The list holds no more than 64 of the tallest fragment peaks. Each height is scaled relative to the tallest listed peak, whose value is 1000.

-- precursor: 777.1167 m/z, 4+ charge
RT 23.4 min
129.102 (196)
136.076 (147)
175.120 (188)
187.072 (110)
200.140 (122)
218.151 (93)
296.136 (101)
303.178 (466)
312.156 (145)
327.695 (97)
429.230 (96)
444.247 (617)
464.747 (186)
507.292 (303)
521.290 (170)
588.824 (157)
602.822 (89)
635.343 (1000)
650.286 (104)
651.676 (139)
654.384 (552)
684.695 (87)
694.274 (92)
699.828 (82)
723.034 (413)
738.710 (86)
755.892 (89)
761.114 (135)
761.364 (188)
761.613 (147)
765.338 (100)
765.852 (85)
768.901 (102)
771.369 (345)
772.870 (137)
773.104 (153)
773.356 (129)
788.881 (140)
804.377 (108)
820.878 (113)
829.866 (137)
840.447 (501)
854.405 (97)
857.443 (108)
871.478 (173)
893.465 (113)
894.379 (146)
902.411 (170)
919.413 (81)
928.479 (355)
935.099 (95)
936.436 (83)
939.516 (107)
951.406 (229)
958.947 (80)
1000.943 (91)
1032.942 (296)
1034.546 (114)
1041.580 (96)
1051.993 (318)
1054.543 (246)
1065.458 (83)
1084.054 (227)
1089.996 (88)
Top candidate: IAGRESKDAIYNEEMVSFENKEM[Oxidation]DQR
Estimated probability: 99%
Modified residues: oxidation on M23; Chemical formula: C129H205N37O48S2; Error: +6.4 ppm; Intensity explained: 38%; Bond coverage: 14 of 25; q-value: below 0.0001; Measured neutral mass: 3104.438 Da
Annotated peaks: Y immonium = 136.076 | y1 = 175.120 | y2 = 303.178 | b8(2+) = 429.230 | b9(2+) = 464.747 | b10(2+) = 521.290 | b11(2+) = 602.822 | y10(2+) = 650.286 | y5 = 694.274 | y11(2+) = 699.828 | parent-CH4SO(4+) = 761.114 | parent-CH4SO(4+) iso1 = 761.364 | parent-CH4SO(4+) iso2 = 761.613 | y12(2+) = 765.338 | parent-NH3(4+) = 772.870 | b14(2+) = 788.881 | y6-H2O = 804.377 | y13(2+) = 829.866 | b15(2+) = 854.405 | b8 = 857.443 | y14(2+) = 894.379 | y15-CH4SO(2+) = 919.413 | b9 = 928.479 | b24(3+) = 935.099 | y7 = 936.436 | y15(2+) = 951.406 | y16-CH4SO(2+) = 1000.943 | y16(2+) = 1032.942 | b10 = 1041.580 | y8 = 1065.458
Likely co-fragmented peptide: TGHVM[Oxidation]YVKDQVGKPLDAPVDVGEPIPEAK [z=4] - y2 = 218.151 | b3 = 296.136 | y4 = 444.247 | y6 = 654.384 | y8 = 840.447 | y9 = 939.516 | y10 = 1054.543

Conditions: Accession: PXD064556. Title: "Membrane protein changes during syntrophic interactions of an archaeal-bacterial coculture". The study's record names Nitratidesulfovibrio vulgaris str. Hildenborough and Methanococcus maripaludis S2. Sample conditions: treatment: monoculture; material: whole cells; medium: CCMA medium, anaerobic, 37 °C; time: stationary phase. Proteins were cut into peptides with trypsin. Instrument: Orbitrap Exploris 480, HCD.